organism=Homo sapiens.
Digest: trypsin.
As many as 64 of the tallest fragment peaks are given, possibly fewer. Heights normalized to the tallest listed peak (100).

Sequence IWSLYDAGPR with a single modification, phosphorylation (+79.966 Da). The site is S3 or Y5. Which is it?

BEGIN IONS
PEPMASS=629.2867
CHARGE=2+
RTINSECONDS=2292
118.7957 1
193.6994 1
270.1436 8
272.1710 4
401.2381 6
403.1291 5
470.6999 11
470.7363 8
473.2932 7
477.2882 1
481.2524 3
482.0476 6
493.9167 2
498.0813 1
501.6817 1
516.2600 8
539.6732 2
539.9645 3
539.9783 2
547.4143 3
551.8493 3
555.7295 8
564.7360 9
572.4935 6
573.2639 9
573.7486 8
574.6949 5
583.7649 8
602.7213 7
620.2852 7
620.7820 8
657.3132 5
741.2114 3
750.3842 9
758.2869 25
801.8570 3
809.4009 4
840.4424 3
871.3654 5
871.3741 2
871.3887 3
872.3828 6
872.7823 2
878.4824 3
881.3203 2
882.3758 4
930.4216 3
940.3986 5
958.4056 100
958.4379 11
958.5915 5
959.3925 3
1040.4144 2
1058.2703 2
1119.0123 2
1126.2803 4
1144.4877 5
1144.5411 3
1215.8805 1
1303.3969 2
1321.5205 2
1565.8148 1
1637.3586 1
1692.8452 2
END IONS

The site is Y5, that is, IWSLY[Phospho]DAGPR. There is a fit between y6 at 758.2869 and y7 at 871.3741 and Y5, and none between y6 at 758.2869 and y7 at 871.3741 and S3.

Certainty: 99%
Assigned peaks: {"272.1710": "y2", "470.6999": "y8-H2O^2+", "620.2852": "precursor-H2O^2+", "620.7820": "precursor-NH3^2+", "758.2869": "y6", "871.3741": "y7", "940.3986": "y8-H2O", "958.4056": "y8", "1144.4877": "y9"}